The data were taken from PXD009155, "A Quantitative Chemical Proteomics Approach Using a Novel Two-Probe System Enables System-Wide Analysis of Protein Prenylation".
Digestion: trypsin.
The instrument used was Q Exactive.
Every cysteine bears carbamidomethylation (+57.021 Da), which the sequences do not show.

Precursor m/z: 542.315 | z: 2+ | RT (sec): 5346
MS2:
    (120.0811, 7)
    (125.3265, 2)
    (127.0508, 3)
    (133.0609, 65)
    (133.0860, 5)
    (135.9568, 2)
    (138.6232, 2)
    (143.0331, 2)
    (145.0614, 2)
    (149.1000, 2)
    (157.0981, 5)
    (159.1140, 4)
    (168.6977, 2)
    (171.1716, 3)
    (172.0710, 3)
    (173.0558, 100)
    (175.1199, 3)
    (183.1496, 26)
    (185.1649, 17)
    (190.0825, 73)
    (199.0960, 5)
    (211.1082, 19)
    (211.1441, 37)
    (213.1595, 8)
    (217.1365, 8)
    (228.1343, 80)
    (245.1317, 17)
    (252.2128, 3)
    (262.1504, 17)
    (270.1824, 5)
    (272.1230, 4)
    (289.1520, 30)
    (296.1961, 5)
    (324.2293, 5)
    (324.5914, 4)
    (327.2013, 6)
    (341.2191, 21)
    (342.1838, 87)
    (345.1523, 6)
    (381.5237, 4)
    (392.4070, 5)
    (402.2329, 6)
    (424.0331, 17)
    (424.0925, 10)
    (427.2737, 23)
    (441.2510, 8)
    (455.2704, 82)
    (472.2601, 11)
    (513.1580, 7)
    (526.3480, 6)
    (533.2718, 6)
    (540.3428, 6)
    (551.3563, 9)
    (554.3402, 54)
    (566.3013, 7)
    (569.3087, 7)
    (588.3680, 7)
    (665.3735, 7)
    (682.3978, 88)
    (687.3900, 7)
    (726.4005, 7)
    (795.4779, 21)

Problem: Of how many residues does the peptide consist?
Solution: Residue count: 10.

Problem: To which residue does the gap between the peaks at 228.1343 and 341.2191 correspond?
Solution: The match is leucine or isoleucine (L/I): gap 113.0848, residue mass 113.0841.

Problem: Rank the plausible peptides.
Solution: VQIPIMLVGN - near certain, 99%

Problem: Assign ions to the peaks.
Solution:
  133.0609 y1
  157.0981 int. VG
  172.0710 y2-H2O
  173.0558 y2-NH3
  183.1496 int. IP-CO
  185.1649 int. LV-CO
  190.0825 y2
  211.1082 b2-NH3
  211.1441 int. IP
  213.1595 int. LV
  217.1365 int. IM-CO
  228.1343 b2
  245.1317 int. IM
  270.1824 int. LVG
  272.1230 y3-NH3
  289.1520 y3
  324.2293 int. IPI
  341.2191 b3
  342.1838 int. PIM
  402.2329 y4
  455.2704 int. IPIM
  533.2718 y5
  551.3563 b5
  554.3402 int. PIMLV
  665.3735 b6-NH3
  682.3978 b6
  795.4779 b7

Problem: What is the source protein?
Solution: GTP-binding protein Rheb (RHEB, Q15382, Homo sapiens), residues 110 to 119; it is shared, with other genes numbering 1.

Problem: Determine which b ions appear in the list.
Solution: b2, b3, b5, b6 and b7.